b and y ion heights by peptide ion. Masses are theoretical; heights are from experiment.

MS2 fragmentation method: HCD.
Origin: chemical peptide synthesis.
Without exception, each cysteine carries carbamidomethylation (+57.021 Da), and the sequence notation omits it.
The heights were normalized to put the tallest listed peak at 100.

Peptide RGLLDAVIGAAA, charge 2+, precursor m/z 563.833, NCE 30
161.092 41 y2+
232.129 4 y3+
289.151 7 y4+
313.685 4 b6++
363.219 25 b7++
402.235 8 y5+
419.761 40 b8++
440.298 1 b4+
448.272 100 b9++
483.790 11 b10++
555.325 8 b5+
626.362 21 b6+
725.430 92 b7+
838.515 30 b8+
895.536 55 b9+
966.573 46 b10+
1037.610 2 b11+

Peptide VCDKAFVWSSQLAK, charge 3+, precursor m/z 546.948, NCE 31
147.113 8 y1+
218.150 13 y2+
260.106 14 b2+
331.234 10 y3+
361.171 5 b6++
375.133 4 b3+
410.222 6 y7++
410.705 1 b7++
459.293 5 y4+
503.228 5 b4+
503.744 4 b8++
546.325 34 y5+
547.260 6 b9++
574.265 13 b5+
632.856 6 y11++
633.357 100 y6+
690.370 12 y12++
721.334 46 b6+
770.385 45 y13++
819.436 90 y7+
820.402 51 b7+
918.504 14 y8+
1006.482 1 b8+
1065.573 11 y9+
1136.610 9 y10+

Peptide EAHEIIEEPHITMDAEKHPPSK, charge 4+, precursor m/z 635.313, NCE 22
428.250 25 y4+
447.246 50 y8++
529.936 100 y14+++
704.334 25 b18+++
823.380 25 b14++

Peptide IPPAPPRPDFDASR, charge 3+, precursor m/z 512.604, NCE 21
211.144 16 b2+
379.234 1 b4+
579.289 5 y10++
614.807 2 y11++
663.333 100 y12++
711.860 4 y13++

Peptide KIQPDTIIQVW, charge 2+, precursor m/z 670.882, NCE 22
205.097 57 y1+
242.186 1 b2+
304.166 61 y2+
370.245 38 b3+
398.732 4 b7++
432.224 15 y3+
455.274 28 b8++
519.303 72 b9++
545.308 6 y4+
568.837 93 b10++
582.325 2 b5+
683.372 5 b6+
796.456 40 b7+
909.540 43 b8+
971.520 17 y8+
1037.599 100 b9+
1136.667 64 b10+

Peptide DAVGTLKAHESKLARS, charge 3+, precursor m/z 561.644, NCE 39
106.050 16 y1+
187.071 100 b2+
262.151 6 y2+
286.140 16 b3+
331.203 6 y6++
333.188 16 y3+
343.161 4 b4+
395.725 2 y7++
446.272 30 y4+
464.254 26 y8++
499.773 20 y9++
563.820 42 y10++
574.367 20 y5+
620.362 26 y11++
661.399 52 y6+
670.886 10 y12++
699.397 76 y13++
748.931 16 y14++
756.425 4 b8+
790.442 46 y7+
927.501 56 y8+
998.538 56 y9+
1126.633 10 y10+

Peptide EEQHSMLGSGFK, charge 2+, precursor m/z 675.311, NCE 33
147.113 38 y1+
259.092 10 b2+
294.181 21 y2+
351.203 17 y3+
387.151 4 b3+
438.235 15 y4+
482.239 32 y9++
495.256 42 y5+
524.210 9 b4+
546.269 4 y10++
608.340 31 y6+
611.242 11 b5+
739.381 31 y7+
742.282 10 b6+
826.413 100 y8+
855.367 10 b7+
963.472 51 y9+
1056.442 4 b10+
1091.530 5 y10+

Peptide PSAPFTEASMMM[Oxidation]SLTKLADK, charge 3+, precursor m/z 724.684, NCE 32
147.113 44 y1+
185.092 41 b2+
256.129 44 b3+
262.140 29 y2+
333.177 35 y3+
446.261 24 y4+
500.250 15 b5+
574.356 15 y5+
577.301 12 y10++
675.404 21 y6+
686.338 15 y12++
721.856 12 y13++
730.341 18 b7+
888.410 15 b9+
910.436 15 y16++
958.962 100 y17++
994.481 12 y18++
1022.555 29 y9+
1037.996 21 y19++
1153.596 21 y10+
1284.636 15 y11+
1371.668 15 y12+

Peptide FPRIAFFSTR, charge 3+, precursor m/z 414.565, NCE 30
175.119 12 y1+
201.118 2 b3++
255.637 3 y4++
257.660 1 b4++
276.167 8 y2+
293.179 4 b5++
363.199 57 y3+
401.230 7 b3+
499.283 8 y8++
510.267 48 y4+
514.314 6 b4+
547.809 100 y9++
585.351 41 b5+
657.336 13 y5+
728.373 5 y6+
732.419 26 b6+
841.457 5 y7+

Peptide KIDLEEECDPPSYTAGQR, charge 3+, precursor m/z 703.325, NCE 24
175.119 1 y1+
357.213 2 b3+
360.199 4 y3+
429.216 2 b7++
431.236 5 y4+
440.220 8 y8++
470.297 3 b4+
488.746 100 y9++
532.284 9 y5+
546.259 4 y10++
566.745 5 b9++
599.340 6 b5+
615.271 4 b10++
695.347 7 y6+
728.383 5 b6+
782.379 7 y7+
839.369 2 b14++
857.425 6 b7+
879.432 26 y8+
976.485 14 y9+
1017.456 3 b8+
1091.512 2 y10+
1132.483 35 b9+
1229.535 1 b10+

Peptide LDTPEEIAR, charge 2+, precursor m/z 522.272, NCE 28
175.119 3 y1+
229.118 46 b2+
246.156 5 y2+
330.166 19 b3+
357.693 66 y6++
359.240 6 y3+
408.217 56 y7++
488.283 13 y4+
617.325 16 y5+
714.378 100 y6+
815.426 32 y7+
930.453 18 y8+